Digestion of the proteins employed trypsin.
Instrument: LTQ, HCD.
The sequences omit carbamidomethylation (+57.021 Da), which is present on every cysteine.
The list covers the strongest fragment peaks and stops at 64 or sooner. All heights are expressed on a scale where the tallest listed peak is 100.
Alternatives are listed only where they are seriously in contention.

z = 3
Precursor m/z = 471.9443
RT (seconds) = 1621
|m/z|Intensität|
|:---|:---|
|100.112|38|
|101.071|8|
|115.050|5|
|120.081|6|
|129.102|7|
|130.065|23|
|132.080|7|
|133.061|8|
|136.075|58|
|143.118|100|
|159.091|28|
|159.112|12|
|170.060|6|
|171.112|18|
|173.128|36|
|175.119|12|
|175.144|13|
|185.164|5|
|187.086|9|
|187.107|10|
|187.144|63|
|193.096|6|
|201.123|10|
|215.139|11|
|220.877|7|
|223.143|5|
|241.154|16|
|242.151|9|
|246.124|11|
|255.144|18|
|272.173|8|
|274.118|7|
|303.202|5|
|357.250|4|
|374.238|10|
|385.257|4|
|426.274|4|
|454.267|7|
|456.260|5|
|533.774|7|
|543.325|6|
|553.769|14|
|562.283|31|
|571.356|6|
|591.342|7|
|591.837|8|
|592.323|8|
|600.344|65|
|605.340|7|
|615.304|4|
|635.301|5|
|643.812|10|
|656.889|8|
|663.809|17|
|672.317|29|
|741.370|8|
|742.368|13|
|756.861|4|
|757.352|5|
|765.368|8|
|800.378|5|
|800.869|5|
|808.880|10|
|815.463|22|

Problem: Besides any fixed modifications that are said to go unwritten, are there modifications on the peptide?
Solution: No.

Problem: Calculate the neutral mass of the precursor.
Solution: Neutral mass: 1412.811 Da; formula: (m/z − 1.00728) × 3.

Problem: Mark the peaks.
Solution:
y1+ +R 175.119
y2+ +P 272.173
y3+ +L 385.257
y5+ +VS 571.356
y10++ 543.325
y11++ +N 600.344
y12++ +L 656.889
b2+ +TL 215.139
y2-NH3+ 255.144
y11-H2O++ 591.342
y11-NH3++ 591.837
a2+ 187.144

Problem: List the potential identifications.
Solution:
1) TLNSRVATVSLPR: 0.99